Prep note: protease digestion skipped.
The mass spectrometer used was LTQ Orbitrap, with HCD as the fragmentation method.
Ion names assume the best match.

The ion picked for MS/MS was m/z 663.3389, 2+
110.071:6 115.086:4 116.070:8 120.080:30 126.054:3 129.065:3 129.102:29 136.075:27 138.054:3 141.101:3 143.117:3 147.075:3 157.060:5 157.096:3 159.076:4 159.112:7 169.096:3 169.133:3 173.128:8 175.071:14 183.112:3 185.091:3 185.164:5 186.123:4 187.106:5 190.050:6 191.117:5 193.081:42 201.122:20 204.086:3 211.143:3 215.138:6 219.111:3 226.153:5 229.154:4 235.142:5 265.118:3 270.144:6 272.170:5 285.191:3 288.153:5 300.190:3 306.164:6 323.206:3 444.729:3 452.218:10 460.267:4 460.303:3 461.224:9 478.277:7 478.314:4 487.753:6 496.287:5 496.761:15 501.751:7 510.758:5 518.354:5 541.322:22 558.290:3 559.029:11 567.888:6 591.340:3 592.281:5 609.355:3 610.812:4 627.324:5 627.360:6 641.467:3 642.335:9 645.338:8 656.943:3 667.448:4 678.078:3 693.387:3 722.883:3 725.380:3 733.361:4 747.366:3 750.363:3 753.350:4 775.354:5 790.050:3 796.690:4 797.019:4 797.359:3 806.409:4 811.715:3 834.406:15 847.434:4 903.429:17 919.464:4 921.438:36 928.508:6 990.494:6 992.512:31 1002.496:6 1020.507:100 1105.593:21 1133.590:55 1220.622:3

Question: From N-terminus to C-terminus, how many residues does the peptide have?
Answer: Its length is 12 residues.

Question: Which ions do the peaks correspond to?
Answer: 193.081 [y2+ +SS], 306.164 [y3+ +L], 159.076 [b2+ +TG], 592.281 [b5+ +NYR], 834.406 [b7+ +IE], 921.438 [b8+ +S], 461.224 [b8++], 1020.507 [b9+ +V], 510.758 [b9++], 1133.590 [b10+ +L], 1220.622 [b11+ +S], 610.812 [b11++], 175.071 [y2-H2O+], 288.153 [y3-H2O+], 903.429 [b8-H2O+], 452.218 [b8-H2O++], 1002.496 [b9-H2O+], 501.751 [b9-H2O++], 558.290 [b10-H2O++], 806.409 [a7+], 992.512 [a9+], 1105.593 [a10+], 159.112 [internal SV-CO], 169.096 [internal SV-H2O], 173.128 [internal LS-CO], 183.112 [internal LS-H2O], 187.106 [internal SV], 201.122 [internal LS], 300.190 [internal SVL], 136.075 [imm Y]

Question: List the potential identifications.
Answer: TGNYRIESVLSS (99%)

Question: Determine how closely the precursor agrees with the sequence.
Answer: Error in ppm: +0.7 (calculated m/z 663.3384).

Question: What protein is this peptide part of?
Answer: Ganglioside GM2 activator (GM2A, P17900), residues 165 to 176.

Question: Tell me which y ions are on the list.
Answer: y2 and y3.

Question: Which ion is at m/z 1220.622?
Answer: The ion at m/z 1220.622 is b11+, corresponding to the first 11 residues (TGNYRIESVLS), charge 1+.